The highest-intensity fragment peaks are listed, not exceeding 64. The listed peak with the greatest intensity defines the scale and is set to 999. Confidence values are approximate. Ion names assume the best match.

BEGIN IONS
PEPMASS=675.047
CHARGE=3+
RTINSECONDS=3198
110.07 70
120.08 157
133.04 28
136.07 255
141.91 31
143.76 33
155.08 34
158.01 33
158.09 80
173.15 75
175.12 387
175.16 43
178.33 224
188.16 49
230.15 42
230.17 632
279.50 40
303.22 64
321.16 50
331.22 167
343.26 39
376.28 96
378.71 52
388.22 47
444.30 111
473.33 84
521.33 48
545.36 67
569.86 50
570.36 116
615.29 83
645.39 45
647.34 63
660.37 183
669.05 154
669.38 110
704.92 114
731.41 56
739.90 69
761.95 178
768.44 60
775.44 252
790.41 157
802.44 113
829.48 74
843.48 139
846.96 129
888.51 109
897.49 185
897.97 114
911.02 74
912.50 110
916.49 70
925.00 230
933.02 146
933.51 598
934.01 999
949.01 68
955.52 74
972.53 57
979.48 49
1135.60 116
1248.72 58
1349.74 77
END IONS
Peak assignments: 136.07 is imm(Y), 158.09 is y1-NH3, 175.12 is y1, 230.17 is whole tag, 303.22 is a1, 321.16 is y2-NH3, 331.22 is b1, 444.30 is b2, 545.36 is b3, 615.29 is y4, 669.05 is prec-H2O+++, 669.38 is prec-NH3+++, 704.92 is b8++, 739.90 is y9++, 761.95 is b9++, 775.44 is b5, 790.41 is y10++, 843.48 is b10++, 846.96 is y11++, 888.51 is b6, 916.49 is b11-NH3++, 925.00 is b11++, 955.52 is y5-NH3, 1135.60 is y6, 1248.72 is y7, 1349.74 is y8
Candidate: [TMT6plex]-TLTETIYK[TMT6plex]NYYR (99%)
Modifications: a TMT 6/10/11-plex tag on the N-terminus and a TMT 6/10/11-plex tag on K8; Formula: C88[13C]8H149N19[15N]2O26; Monoisotopic mass: 2022.1192 Da; Matched intensity: 47%; Protein: 7SK snRNA methylphosphate capping enzyme (MEPCE, Q7L2J0); Observed mass: 2022.119 Da; Order not shown by the fragments: Y7-K8

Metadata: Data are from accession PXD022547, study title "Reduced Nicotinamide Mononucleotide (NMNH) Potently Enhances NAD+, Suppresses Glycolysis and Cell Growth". Biological source: Homo sapiens. Experimental condition: material: cultured cells. For digestion, trypsin was used. Note that the data were acquired on Orbitrap Fusion Lumos with HCD fragmentation.